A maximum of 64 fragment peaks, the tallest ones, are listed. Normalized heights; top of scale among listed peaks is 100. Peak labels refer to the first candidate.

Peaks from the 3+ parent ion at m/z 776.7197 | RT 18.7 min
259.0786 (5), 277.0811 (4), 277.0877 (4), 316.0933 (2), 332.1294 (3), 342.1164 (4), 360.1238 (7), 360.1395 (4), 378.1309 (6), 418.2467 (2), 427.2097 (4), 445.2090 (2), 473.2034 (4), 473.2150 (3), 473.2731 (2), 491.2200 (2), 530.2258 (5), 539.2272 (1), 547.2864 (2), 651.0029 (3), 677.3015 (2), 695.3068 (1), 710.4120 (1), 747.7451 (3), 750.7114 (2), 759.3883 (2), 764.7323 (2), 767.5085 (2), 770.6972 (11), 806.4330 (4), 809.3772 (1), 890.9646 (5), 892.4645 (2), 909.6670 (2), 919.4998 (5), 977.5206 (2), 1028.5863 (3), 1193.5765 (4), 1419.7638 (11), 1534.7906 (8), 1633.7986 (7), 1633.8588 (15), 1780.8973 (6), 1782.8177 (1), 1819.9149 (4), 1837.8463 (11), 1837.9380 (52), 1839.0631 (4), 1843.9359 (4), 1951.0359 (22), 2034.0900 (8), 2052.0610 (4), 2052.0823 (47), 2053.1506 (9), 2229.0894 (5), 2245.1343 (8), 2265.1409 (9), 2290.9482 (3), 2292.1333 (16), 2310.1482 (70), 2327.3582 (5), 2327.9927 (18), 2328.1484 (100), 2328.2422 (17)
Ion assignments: b2-H2O = 259.0786; b2 = 277.0877; b3-H2O = 360.1238; b3 = 378.1309; y3 = 418.2467; b4-H2O = 473.2034; b4 = 491.2200; b5-H2O = 530.2258; y4 = 547.2864; b6-H2O = 677.3015; b6 = 695.3068; y12-NH3++ = 759.3883; y14++ = 890.9646; y9 = 1193.5765; y11 = 1419.7638; y12 = 1534.7906; y13 = 1633.8588; y14 = 1780.8973; y15-H2O = 1819.9149; y15 = 1837.9380; y16 = 1951.0359; y17-H2O = 2034.0900; y17 = 2052.0823; p = 2328.1484
Call: EM[Oxidation]TLGFVDLLRDDFIEKDR, 99%
Modifications: oxidation on M2
Share of listed intensity explained: 55%
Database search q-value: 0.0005

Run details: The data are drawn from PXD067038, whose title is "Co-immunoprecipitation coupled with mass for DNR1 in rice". Sample species: Oryza sativa. The study seeks protein interactors of DNR1, a rice factor regulating nitrogen use efficiency. DNR1-Flag was immunoprecipitated from transgenic rice lines and co-purified proteins were identified by mass spectrometry. Sample details: strain: Zhonghua 11; genotype: pAct::DNR1-Flag transgenic; treatment: anti-Flag co-immunoprecipitation of DNR1-Flag; extract: anti-Flag immunoprecipitate, gel band. Digestion of the proteins employed trypsin. Instrument: autoflex, CID.